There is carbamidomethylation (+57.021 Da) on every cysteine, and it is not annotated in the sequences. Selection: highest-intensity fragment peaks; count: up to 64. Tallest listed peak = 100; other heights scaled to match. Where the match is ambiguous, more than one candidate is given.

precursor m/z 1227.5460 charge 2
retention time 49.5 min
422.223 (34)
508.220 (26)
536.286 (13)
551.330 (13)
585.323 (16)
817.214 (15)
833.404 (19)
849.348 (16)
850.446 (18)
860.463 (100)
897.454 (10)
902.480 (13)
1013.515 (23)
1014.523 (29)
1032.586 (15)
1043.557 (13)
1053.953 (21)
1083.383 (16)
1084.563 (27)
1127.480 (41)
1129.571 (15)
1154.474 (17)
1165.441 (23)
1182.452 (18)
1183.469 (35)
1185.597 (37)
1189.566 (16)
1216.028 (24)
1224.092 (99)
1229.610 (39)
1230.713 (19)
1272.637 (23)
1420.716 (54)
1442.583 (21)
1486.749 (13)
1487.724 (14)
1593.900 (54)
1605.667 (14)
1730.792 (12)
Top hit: SLFCSEDEDVSTAYTDLVTSSK (0.99)
Modifications: only the fixed ones; Monoisotopic mass: 2453.0792 Da; Matched intensity: 33%; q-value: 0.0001
Assigned peaks: 422.223 y4+, 850.446 y8+, 1013.515 y9+, 1084.563 y10+, 1185.597 y11+, 1272.637 y12+, 1486.749 y14+, 1730.792 y16+, 1053.953 y19++, 1127.480 y20++, 508.220 b4+, 1083.383 b9+, 1182.452 b10+, 1014.523 y9+ iso1

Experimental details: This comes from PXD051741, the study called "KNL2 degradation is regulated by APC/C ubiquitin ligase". Biological source: Arabidopsis thaliana. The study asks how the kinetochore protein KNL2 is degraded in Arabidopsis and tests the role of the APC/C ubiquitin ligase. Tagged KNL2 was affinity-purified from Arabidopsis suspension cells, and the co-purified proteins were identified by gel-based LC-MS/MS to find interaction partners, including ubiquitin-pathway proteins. Experimental condition: extract: IgG bead affinity purification, in-gel tryptic digest. Proteins were digested with trypsin. These spectra were measured on maXis.